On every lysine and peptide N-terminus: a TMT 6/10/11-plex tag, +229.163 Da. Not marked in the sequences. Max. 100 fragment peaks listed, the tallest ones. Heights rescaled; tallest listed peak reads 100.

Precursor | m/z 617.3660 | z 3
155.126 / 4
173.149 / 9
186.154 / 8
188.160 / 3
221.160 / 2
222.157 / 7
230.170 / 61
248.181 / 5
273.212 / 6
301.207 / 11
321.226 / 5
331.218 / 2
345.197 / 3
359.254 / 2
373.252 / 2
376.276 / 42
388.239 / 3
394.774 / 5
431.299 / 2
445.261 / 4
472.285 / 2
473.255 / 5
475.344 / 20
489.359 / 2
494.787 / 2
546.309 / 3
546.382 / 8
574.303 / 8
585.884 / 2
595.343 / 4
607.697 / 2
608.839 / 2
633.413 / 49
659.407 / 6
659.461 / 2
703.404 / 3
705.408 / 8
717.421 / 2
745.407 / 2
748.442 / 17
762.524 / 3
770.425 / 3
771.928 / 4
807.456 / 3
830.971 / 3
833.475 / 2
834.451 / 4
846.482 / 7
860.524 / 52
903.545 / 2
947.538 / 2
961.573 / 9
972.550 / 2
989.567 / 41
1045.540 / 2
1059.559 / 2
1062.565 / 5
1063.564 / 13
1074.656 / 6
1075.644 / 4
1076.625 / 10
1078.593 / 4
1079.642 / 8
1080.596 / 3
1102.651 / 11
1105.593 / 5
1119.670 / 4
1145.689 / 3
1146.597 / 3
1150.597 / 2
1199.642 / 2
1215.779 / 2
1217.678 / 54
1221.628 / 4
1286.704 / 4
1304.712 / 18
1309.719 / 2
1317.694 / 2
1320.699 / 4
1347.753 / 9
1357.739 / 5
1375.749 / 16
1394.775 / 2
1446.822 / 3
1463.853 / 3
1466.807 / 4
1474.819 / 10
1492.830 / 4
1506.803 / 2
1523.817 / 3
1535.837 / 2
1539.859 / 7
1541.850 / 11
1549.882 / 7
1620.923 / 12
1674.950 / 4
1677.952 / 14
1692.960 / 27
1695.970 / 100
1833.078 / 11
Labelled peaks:
376.276 y1
475.344 y2
546.382 y3
633.413 y4
748.442 y5
1105.593 y8
1549.882 y10
301.207 b1
388.239 b2
373.252 b3^2
860.524 b4
989.567 b5
1102.651 b6
1217.678 b7
1304.712 b8
1375.749 b9
1474.819 b10
972.550 b5-NH3
1286.704 b8-H2O
1357.739 b9-H2O
273.212 a1
961.573 a5
1074.656 a6
1347.753 a9
1446.822 a10
230.170 cleaved tag
Peptide candidates:
#1 ASKDEIDSAVK, 99%
Modifications: only the fixed ones
Monoisotopic mass: 1849.0765 Da
Intensity explained: 52%
Cleavages seen: 10 of 10
Order taken from the database: none

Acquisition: The sample comes from Canis lupus familiaris. Sample conditions: strain: MDCK-II. Digestion of the proteins employed trypsin. The data come from Orbitrap Fusion Lumos.